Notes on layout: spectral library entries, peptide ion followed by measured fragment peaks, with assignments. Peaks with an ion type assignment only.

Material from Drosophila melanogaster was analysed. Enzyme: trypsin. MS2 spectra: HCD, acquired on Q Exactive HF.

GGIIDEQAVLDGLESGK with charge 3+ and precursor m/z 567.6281
peak 129.103 8 [y1-H2O]
peak 130.087 4 [y1-NH3]
peak 147.113 10 [y1]
peak 201.124 9 [ID-CO internal]
peak 204.135 12 [y2]
peak 217.083 6 [ES internal]
peak 228.134 27 [b3]
peak 229.119 13 [ID internal]
peak 245.078 9 [DE internal]
peak 284.196 5 [GII internal]
peak 286.141 9 [LDG internal]
peak 291.166 32 [y3]
peak 329.147 5 [EQA internal]
peak 341.216 6 [b4]
peak 358.164 6 [IDE internal]
peak 373.136 21 [DEQ internal]
peak 402.201 10 [y4-H2O]
peak 415.184 5 [DGLE internal]
peak 420.206 24 [y4]
peak 444.174 17 [DEQA internal]
peak 533.293 9 [y5]
peak 572.311 11 [y6-H2O]
peak 590.314 62 [y6]
peak 687.325 10 [y7-H2O]
peak 705.344 98 [y7]
peak 713.353 14 [b7]
peak 756.391 7 [a8]
peak 767.370 6 [b8-NH3]
peak 784.385 26 [b8]
peak 800.418 14 [y8-H2O]
peak 818.428 100 [y8]
peak 883.462 7 [b9]
peak 917.497 29 [y9]
peak 988.518 21 [y10]
Estimated confidence: 99%

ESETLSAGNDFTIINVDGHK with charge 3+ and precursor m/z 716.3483
peak 159.077 9 [SA internal]
peak 173.128 5 [LS-CO internal]
peak 187.145 16 [TL-CO internal]
peak 189.087 13 [a2]
peak 199.072 23 [b2-H2O]
peak 201.124 7 [LS internal]
peak 203.104 4 [ET-CO internal]
peak 213.088 14 [ET-H2O internal]
peak 215.138 9 [TL internal]
peak 217.082 13 [b2]
peak 231.098 11 [ET internal]
peak 284.174 5 [y2]
peak 287.098 12 [GND internal]
peak 318.128 10 [a3]
peak 328.113 24 [b3-H2O]
peak 341.192 20 [y3]
peak 346.128 6 [b3]
peak 358.136 10 [AGND internal]
peak 391.711 6 [y7 2+]
peak 429.162 42 [b4-H2O]
peak 438.214 5 [y4-H2O]
peak 447.177 6 [b4]
peak 456.222 24 [y4]
peak 542.249 8 [b5-H2O]
peak 555.292 15 [y5]
peak 629.274 7 [b6-H2O]
peak 651.322 7 [y6-H2O]
peak 652.302 6 [y6-NH3]
peak 669.332 73 [y6]
peak 706.355 7 [y13-H2O 2+]
peak 750.877 11 [y14 2+]
peak 764.411 6 [y7-H2O]
peak 765.395 12 [y7-NH3]
peak 782.417 94 [y7]
peak 794.396 24 [y15 2+]
peak 895.502 66 [y8]
peak 978.530 9 [y9-H2O]
peak 996.553 100 [y9]
peak 1125.610 7 [y10-H2O]
peak 1143.622 35 [y10]
peak 1234.528 6 [b12-H2O]
peak 1258.648 19 [y11]
peak 1429.715 19 [y13]
Estimated confidence: 99%

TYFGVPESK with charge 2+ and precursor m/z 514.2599
peak 72.082 11 [imm V]
peak 84.045 4 [imm E-H2O]
peak 84.082 5 [imm K-NH3]
peak 120.081 16 [imm F]
peak 129.102 7 [y1-H2O]
peak 136.076 17 [imm Y]
peak 147.113 8 [y1]
peak 227.105 6 [PE internal]
peak 234.145 20 [y2]
peak 237.124 100 [a2]
peak 265.119 17 [b2]
peak 314.134 6 [PES internal]
peak 442.227 6 [y4-H2O]
peak 460.241 66 [y4]
peak 616.331 15 [y6]
peak 763.395 33 [y7]
Estimated confidence: 99%

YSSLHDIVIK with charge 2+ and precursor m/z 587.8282
peak 84.081 15 [imm K-NH3]
peak 86.097 68 [imm L/I]
peak 110.072 54 [imm H]
peak 129.102 34 [y1-H2O]
peak 130.086 40 [y1-NH3]
peak 136.076 100 [imm Y]
peak 147.113 72 [y1]
peak 185.165 17 [IV-CO internal]
peak 213.159 12 [IV internal]
peak 223.108 51 [a2]
peak 251.103 17 [b2]
peak 253.093 16 [HD internal]
peak 260.198 50 [y2]
peak 320.124 40 [b3-H2O]
peak 328.185 11 [DIV internal]
peak 338.184 11 [SLH internal]
peak 362.721 13 [y6 2+]
peak 366.178 16 [LHD internal]
peak 419.263 12 [y7 2+]
peak 462.780 23 [y8 2+]
peak 465.246 24 [HDIV internal]
peak 472.352 18 [y4]
peak 506.297 38 [y9 2+]
peak 703.302 40 [b6]
peak 724.433 70 [y6]
peak 816.391 58 [b7]
peak 837.515 15 [y7]
peak 915.454 68 [b8]
peak 924.547 35 [y8]
peak 1011.587 33 [y9]
Estimated confidence: 99%

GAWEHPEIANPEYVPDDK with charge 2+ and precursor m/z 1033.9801
peak 147.114 3 [y1]
peak 159.092 4 [imm W]
peak 227.104 6 [PE internal]
peak 262.140 22 [y2]
peak 315.149 4 [b3]
peak 316.132 2 [WE internal]
peak 328.116 7 [PDD internal]
peak 341.148 3 [NPE internal]
peak 377.168 4 [y3]
peak 390.168 3 [PEY internal]
peak 444.189 3 [b4]
peak 453.190 2 [WEH internal]
peak 456.212 7 [y4-H2O]
peak 474.219 100 [y4]
peak 553.253 26 [b10 2+]
peak 573.288 14 [y5]
peak 581.247 30 [b5]
peak 601.777 3 [b11 2+]
peak 666.305 4 [b12 2+]
peak 736.355 6 [y6]
peak 803.395 3 [y14-H2O 2+]
peak 807.347 5 [b7]
peak 812.387 6 [y14 2+]
peak 920.439 9 [b8]
peak 962.444 13 [y8]
peak 991.467 11 [b9]
peak 996.480 3 [y17-H2O 2+]
peak 1076.484 3 [y9]
peak 1105.510 30 [b10]
peak 1147.541 5 [y10]
peak 1260.632 3 [y11]
peak 1331.596 14 [b12]
peak 1476.667 3 [b13-H2O]
peak 1486.714 41 [y13]
peak 1494.671 24 [b13]
peak 1565.734 8 [a14]
peak 1576.701 5 [b14-NH3]
peak 1593.740 47 [b14]
peak 1623.796 3 [y14]
peak 1805.788 3 [b16]
Estimated confidence: 99%